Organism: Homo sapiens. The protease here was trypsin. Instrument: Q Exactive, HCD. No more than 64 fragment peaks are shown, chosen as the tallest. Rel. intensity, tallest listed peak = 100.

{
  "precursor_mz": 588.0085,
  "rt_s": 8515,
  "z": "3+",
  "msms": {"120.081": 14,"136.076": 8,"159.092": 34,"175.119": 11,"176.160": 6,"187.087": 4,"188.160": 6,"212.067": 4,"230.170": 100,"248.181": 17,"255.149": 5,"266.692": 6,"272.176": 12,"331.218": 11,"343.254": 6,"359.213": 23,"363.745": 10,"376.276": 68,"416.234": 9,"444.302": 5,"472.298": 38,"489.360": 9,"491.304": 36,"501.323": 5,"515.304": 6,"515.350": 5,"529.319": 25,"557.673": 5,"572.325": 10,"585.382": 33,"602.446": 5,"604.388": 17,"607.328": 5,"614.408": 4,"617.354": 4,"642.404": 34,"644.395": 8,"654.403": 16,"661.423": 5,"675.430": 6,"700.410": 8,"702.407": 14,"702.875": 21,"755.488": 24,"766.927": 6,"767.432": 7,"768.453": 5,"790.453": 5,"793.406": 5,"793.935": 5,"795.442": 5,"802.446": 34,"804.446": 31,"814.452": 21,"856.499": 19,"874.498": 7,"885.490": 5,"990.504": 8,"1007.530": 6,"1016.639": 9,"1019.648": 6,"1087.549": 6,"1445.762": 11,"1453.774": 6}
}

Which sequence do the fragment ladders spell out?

Precursor m/z 588.0085 at 3+ works out to 1761.004 Da neutral mass.

From the C-terminus, the y series, with water plus one proton (19.018) as its origin:
y1 376.276: +357.258 = K(+229.16)
y3 661.423: +285.147 = a gap that may be E + R, or V + W (this step gives no order)
y5 1007.530: +346.107 = a gap that may be C(+57.02) + W (this step gives no order)
From the final y ion to the whole peptide (MH+): 754.48 = unidentified residues

The b-ion series, read from the N-terminus, with a start of 1.007 (one proton):
b1 359.213: +358.206 = E with the terminal +229.16
b2 416.234: +57.021 = G
b3 529.319: +113.085 = L/I
b4 642.404: +113.085 = L/I
b5 755.488: +113.084 = L/I

Combined: [TMT6plex]-EGLLL{346.107}{285.147}K[TMT6plex]. These steps give only the mass of each gap. L stands for leucine or isoleucine, which have the same mass.

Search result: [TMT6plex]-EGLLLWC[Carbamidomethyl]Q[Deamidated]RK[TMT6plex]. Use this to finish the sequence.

346.107: WC[Carbamidomethyl], 346.110 by calculation
285.147: Q[Deamidated]R, 285.144 by calculation
The whole peptide comes to 1761.001 Da, against 1761.004 measured.

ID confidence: 99%
Fragment matches:
mz,ion
159.09,W immonium
230.17,tag ion
266.69,y2^2
331.22,y3^2
359.21,b1
376.28,y1
416.23,b2
501.32,a3
515.35,y2-NH3
529.32,b3
614.41,a4
617.35,y7^2
642.40,b4
644.40,y3-NH3
661.42,y3
702.41,y9^2
755.49,b5
990.50,y5-NH3
1007.53,y5